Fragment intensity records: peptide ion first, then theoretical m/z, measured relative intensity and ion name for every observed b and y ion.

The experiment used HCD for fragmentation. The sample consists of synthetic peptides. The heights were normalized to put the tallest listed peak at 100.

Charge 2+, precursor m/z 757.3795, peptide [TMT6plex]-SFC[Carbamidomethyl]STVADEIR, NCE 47
-----
m/z:175.119 abundance:100 ann:y1
m/z:288.203 abundance:76 ann:y2
m/z:317.202 abundance:45 ann:b1
m/z:402.217 abundance:3 ann:y7^2+
m/z:417.246 abundance:31 ann:y3
m/z:464.271 abundance:26 ann:b2
m/z:532.273 abundance:3 ann:y4
m/z:603.310 abundance:3 ann:y5
m/z:624.301 abundance:24 ann:b3
m/z:702.378 abundance:3 ann:y6
m/z:711.333 abundance:16 ann:b4
m/z:803.426 abundance:3 ann:y7
m/z:812.381 abundance:19 ann:b5
m/z:1097.513 abundance:4 ann:b8
-----

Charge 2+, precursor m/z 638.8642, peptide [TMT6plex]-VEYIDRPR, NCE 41
-----
m/z:175.119 abundance:91 ann:y1
m/z:272.172 abundance:100 ann:y2
m/z:329.239 abundance:47 ann:b1
m/z:428.273 abundance:69 ann:y3
m/z:458.281 abundance:64 ann:b2
m/z:503.282 abundance:25 ann:b6^2+
m/z:551.808 abundance:10 ann:b7^2+
m/z:621.345 abundance:72 ann:b3
m/z:734.429 abundance:31 ann:b4
m/z:819.447 abundance:10 ann:y6
m/z:849.456 abundance:87 ann:b5
m/z:948.490 abundance:8 ann:y7
m/z:1005.557 abundance:8 ann:b6
-----

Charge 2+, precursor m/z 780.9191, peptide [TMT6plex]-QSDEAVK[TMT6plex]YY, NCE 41
-----
m/z:345.145 abundance:2 ann:y2
m/z:358.229 abundance:48 ann:b1
m/z:445.261 abundance:16 ann:b2
m/z:560.288 abundance:94 ann:b3
m/z:608.851 abundance:24 ann:b7^2+
m/z:689.330 abundance:88 ann:b4
m/z:702.402 abundance:46 ann:y3
m/z:760.367 abundance:100 ann:b5
m/z:801.471 abundance:17 ann:y4
m/z:859.436 abundance:55 ann:b6
m/z:872.508 abundance:14 ann:y5
m/z:1001.551 abundance:15 ann:y6
m/z:1116.578 abundance:4 ann:y7
m/z:1203.609 abundance:12 ann:y8
-----

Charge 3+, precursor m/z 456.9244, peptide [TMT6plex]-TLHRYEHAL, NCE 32
-----
m/z:132.102 abundance:16 ann:y1
m/z:203.139 abundance:19 ann:y2
m/z:291.184 abundance:1 ann:b3^2+
m/z:331.218 abundance:3 ann:b1
m/z:340.198 abundance:2 ann:y3
m/z:369.235 abundance:8 ann:b4^2+
m/z:444.302 abundance:5 ann:b2
m/z:450.766 abundance:4 ann:b5^2+
m/z:515.288 abundance:88 ann:b6^2+
m/z:581.361 abundance:1 ann:b3
m/z:583.817 abundance:100 ann:b7^2+
m/z:619.336 abundance:11 ann:b8^2+
m/z:1029.568 abundance:3 ann:b6
-----

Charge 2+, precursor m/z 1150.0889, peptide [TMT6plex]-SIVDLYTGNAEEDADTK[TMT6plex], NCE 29
-----
m/z:317.202 abundance:20 ann:b1
m/z:376.276 abundance:27 ann:y1
m/z:430.286 abundance:33 ann:b2
m/z:477.323 abundance:80 ann:y2
m/z:529.355 abundance:27 ann:b3
m/z:592.350 abundance:7 ann:y3
m/z:644.382 abundance:100 ann:b4
m/z:663.387 abundance:47 ann:y4
m/z:757.466 abundance:47 ann:b5
m/z:778.414 abundance:13 ann:y5
m/z:907.457 abundance:13 ann:y6
m/z:920.529 abundance:33 ann:b6
m/z:1021.577 abundance:20 ann:b7
m/z:1036.500 abundance:13 ann:y7
m/z:1078.598 abundance:7 ann:b8
m/z:1107.537 abundance:13 ann:y8
m/z:1192.641 abundance:13 ann:b9
m/z:1221.580 abundance:7 ann:y9
m/z:1263.678 abundance:7 ann:b10
m/z:1278.601 abundance:27 ann:y10
m/z:1379.649 abundance:33 ann:y11
m/z:1392.721 abundance:7 ann:b11
m/z:1542.712 abundance:27 ann:y12
m/z:1636.790 abundance:13 ann:b13
m/z:1655.796 abundance:27 ann:y13
m/z:1770.823 abundance:13 ann:y14
m/z:1822.854 abundance:13 ann:b15
m/z:1869.891 abundance:7 ann:y15
-----

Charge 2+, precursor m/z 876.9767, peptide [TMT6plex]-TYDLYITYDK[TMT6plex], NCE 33
-----
m/z:331.218 abundance:24 ann:b1
m/z:376.276 abundance:85 ann:y1
m/z:491.303 abundance:12 ann:y2
m/z:494.281 abundance:9 ann:b2
m/z:609.308 abundance:100 ann:b3
m/z:654.366 abundance:18 ann:y3
m/z:722.392 abundance:37 ann:b4
m/z:755.414 abundance:45 ann:y4
m/z:868.498 abundance:30 ann:y5
m/z:885.456 abundance:58 ann:b5
m/z:998.540 abundance:34 ann:b6
m/z:1031.561 abundance:23 ann:y6
m/z:1099.587 abundance:13 ann:b7
m/z:1144.645 abundance:35 ann:y7
m/z:1259.672 abundance:12 ann:y8
m/z:1377.678 abundance:27 ann:b9
m/z:1422.735 abundance:11 ann:y9
-----

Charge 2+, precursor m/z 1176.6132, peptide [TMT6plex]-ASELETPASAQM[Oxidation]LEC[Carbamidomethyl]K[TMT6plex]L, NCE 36
-----
m/z:301.207 abundance:26 ann:b1
m/z:388.239 abundance:16 ann:b2
m/z:489.360 abundance:18 ann:y2
m/z:517.282 abundance:67 ann:b3
m/z:630.366 abundance:44 ann:b4
m/z:649.390 abundance:40 ann:y3
m/z:746.889 abundance:2 ann:y11^2+
m/z:759.409 abundance:100 ann:b5
m/z:778.433 abundance:24 ann:y4
m/z:860.456 abundance:81 ann:b6
m/z:891.517 abundance:18 ann:y5
m/z:957.509 abundance:3 ann:b7
m/z:1028.546 abundance:14 ann:b8
m/z:1038.552 abundance:3 ann:y6
m/z:1111.066 abundance:2 ann:b16^2+
m/z:1115.578 abundance:13 ann:b9
m/z:1166.611 abundance:3 ann:y7
m/z:1186.615 abundance:11 ann:b10
m/z:1237.648 abundance:3 ann:y8
m/z:1314.674 abundance:11 ann:b11
m/z:1324.680 abundance:3 ann:y9
m/z:1461.709 abundance:1 ann:b12
m/z:1492.770 abundance:11 ann:y11
m/z:1593.818 abundance:3 ann:y12
m/z:1722.860 abundance:1 ann:y13
-----

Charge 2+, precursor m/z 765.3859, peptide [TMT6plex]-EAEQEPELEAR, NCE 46
-----
m/z:175.119 abundance:100 ann:y1
m/z:246.156 abundance:70 ann:y2
m/z:359.213 abundance:78 ann:b1
m/z:375.199 abundance:9 ann:y3
m/z:430.250 abundance:46 ann:b2
m/z:488.283 abundance:32 ann:y4
m/z:559.292 abundance:83 ann:b3
m/z:617.325 abundance:2 ann:y5
m/z:687.351 abundance:60 ann:b4
m/z:714.378 abundance:58 ann:y6
m/z:816.394 abundance:61 ann:b5
m/z:843.421 abundance:4 ann:y7
m/z:913.446 abundance:5 ann:b6
m/z:971.479 abundance:7 ann:y8
m/z:1042.489 abundance:13 ann:b7
m/z:1100.522 abundance:3 ann:y9
m/z:1171.559 abundance:9 ann:y10
-----

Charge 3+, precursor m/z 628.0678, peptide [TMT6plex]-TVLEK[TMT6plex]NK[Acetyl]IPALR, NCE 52
-----
m/z:175.119 abundance:100 ann:y1
m/z:288.203 abundance:10 ann:y2
m/z:331.218 abundance:67 ann:b1
m/z:359.240 abundance:4 ann:y3
m/z:370.245 abundance:1 ann:y6^2+
m/z:430.286 abundance:50 ann:b2
m/z:456.293 abundance:50 ann:y4
m/z:543.370 abundance:23 ann:b3
m/z:569.377 abundance:9 ann:y5
m/z:572.361 abundance:12 ann:b6^2+
m/z:657.413 abundance:6 ann:b7^2+
m/z:670.417 abundance:2 ann:y9^2+
m/z:672.413 abundance:19 ann:b4
m/z:739.482 abundance:6 ann:y6
m/z:853.525 abundance:5 ann:y7
m/z:854.542 abundance:1 ann:b11^2+
m/z:1143.714 abundance:2 ann:b6
-----

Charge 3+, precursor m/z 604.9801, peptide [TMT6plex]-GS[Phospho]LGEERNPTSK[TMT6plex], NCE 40
-----
m/z:287.192 abundance:23 ann:b1
m/z:331.208 abundance:22 ann:y4^2+
m/z:376.276 abundance:43 ann:y1
m/z:388.229 abundance:4 ann:y5^2+
m/z:454.190 abundance:7 ann:b2
m/z:463.308 abundance:46 ann:y2
m/z:466.280 abundance:43 ann:y6^2+
m/z:519.745 abundance:8 ann:b7^2+
m/z:530.801 abundance:100 ann:y7^2+
m/z:564.355 abundance:39 ann:y3
m/z:576.766 abundance:7 ann:b8^2+
m/z:595.322 abundance:9 ann:y8^2+
m/z:623.833 abundance:14 ann:y9^2+
m/z:661.408 abundance:93 ann:y4
m/z:680.375 abundance:31 ann:y10^2+
m/z:753.338 abundance:8 ann:b5
m/z:775.451 abundance:32 ann:y5
-----